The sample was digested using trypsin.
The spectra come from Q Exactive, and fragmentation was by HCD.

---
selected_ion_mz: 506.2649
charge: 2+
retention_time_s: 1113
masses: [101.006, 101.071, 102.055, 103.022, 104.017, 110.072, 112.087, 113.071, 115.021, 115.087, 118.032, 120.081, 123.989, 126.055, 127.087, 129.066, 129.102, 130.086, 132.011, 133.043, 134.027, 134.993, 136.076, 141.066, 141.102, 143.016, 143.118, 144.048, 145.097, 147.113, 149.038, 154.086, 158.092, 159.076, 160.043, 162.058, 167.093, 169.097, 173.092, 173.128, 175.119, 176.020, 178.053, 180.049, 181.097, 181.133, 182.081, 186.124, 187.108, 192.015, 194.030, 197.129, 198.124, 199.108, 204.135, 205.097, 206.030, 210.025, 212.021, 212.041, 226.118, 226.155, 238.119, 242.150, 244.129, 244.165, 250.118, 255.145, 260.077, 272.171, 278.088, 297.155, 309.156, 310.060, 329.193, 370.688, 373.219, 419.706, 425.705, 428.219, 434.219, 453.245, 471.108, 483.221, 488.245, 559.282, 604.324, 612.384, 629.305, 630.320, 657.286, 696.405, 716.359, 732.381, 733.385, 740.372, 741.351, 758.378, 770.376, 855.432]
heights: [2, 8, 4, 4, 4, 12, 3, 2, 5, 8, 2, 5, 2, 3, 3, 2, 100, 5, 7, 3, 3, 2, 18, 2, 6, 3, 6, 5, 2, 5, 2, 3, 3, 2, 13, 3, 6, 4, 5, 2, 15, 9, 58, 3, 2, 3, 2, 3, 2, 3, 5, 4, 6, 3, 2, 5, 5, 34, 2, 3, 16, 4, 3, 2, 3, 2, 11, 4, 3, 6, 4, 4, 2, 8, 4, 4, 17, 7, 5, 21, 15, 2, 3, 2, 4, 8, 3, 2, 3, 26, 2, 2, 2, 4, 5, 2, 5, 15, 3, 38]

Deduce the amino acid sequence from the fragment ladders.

The precursor m/z of 506.2649 at charge 2+ translates to a neutral mass of 1010.515 Da.

y series read C-terminus first; origin at water plus a proton (19.018):
y1 175.119: +156.101 = R
y2 272.171: +97.052 = P
y3 373.219: +101.048 = T
y4 488.245: +115.026 = D
y5 559.282: +71.037 = A
y6 630.320: +71.038 = A
y7 758.378: +128.058 = Q
y8 855.432: +97.054 = P
Gap from the last y ion to MH+: 156.09 = V with the terminal +57.02

The peptide that matches is (cam)-VPQAADTPR, with a calculated mass of 1010.515 Da.

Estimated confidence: 90%
Labelled peaks:
* 175.119 = y1
* 272.171 = y2
* 373.219 = y3
* 488.245 = y4
* 559.282 = y5
* 630.320 = y6
* 758.378 = y7
* 855.432 = y8
* 428.219 = y8 2+
* 453.245 = b4
* 158.092 = y1-NH3
* 255.145 = y2-NH3
* 740.372 = y7-H2O
* 741.351 = y7-NH3
* 370.688 = y7-H2O 2+
* 419.706 = y8-NH3 2+
* 129.102 = a1
* 226.155 = a2
* 297.155 = internal PQA
* 483.221 = internal PQAAD
* 101.071 = immonium Q
* 112.087 = immonium R-NH3